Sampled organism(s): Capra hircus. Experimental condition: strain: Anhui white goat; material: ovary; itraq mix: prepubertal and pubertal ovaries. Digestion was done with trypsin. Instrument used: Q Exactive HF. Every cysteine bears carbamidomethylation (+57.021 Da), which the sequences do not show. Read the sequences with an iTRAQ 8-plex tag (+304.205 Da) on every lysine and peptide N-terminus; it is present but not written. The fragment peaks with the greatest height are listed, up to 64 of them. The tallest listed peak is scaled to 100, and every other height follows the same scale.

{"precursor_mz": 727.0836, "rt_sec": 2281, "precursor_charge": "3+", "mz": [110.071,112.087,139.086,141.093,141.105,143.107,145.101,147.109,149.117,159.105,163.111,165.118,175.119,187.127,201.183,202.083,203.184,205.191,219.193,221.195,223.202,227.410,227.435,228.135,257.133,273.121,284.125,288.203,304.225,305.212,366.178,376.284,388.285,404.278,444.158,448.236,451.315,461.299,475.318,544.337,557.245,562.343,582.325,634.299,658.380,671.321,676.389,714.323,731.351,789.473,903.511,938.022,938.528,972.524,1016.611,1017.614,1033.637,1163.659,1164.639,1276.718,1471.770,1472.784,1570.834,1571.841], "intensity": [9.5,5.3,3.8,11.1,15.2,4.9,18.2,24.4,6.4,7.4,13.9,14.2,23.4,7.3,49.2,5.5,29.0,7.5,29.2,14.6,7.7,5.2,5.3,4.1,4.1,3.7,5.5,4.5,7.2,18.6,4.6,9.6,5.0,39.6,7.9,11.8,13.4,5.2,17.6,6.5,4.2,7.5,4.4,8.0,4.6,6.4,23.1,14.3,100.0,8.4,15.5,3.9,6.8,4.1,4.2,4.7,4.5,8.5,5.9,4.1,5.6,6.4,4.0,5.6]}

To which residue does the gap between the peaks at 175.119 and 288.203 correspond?
Measured gap 113.084 versus residue mass 113.084: a match to leucine or isoleucine (L/I).

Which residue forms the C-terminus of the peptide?
The residue is arginine (R).

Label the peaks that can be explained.
175.119 [y1], 288.203 [y2], 448.236 [y3], 634.299 [y5], 731.351 [y6], 366.178 [y6 2+], 1163.659 [y7], 582.325 [y7 2+], 1276.718 [y8], 404.278 [b1], 475.318 [b2], 562.343 [b3], 676.389 [b4], 789.473 [b5], 903.511 [b6], 1016.611 [b7], 714.323 [y6-NH3], 544.337 [b3-H2O], 658.380 [b4-H2O], 938.022 [b12-NH3 2+], 376.284 [a1], 202.083 [internal SN], 228.135 [internal NL], 273.121 [internal ASN], 284.125 [internal PGE], 112.087 [Imm-R-NH3], 305.212 [tag ion], 938.528 [b12-NH3 2+ isotope], 1017.614 [b7 isotope]

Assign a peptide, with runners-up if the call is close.
  VASNLNLKPGECLR (very high, 99%)

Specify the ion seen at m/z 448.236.
m/z: 448.236 | Ion: y3 | Description: the last 3 residues (CLR), charge 1+

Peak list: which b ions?
b1, b2, b3, b4, b5, b6 and b7.

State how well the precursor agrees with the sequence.
m/z calculated: 727.0874. Resulting error: -5.3 ppm.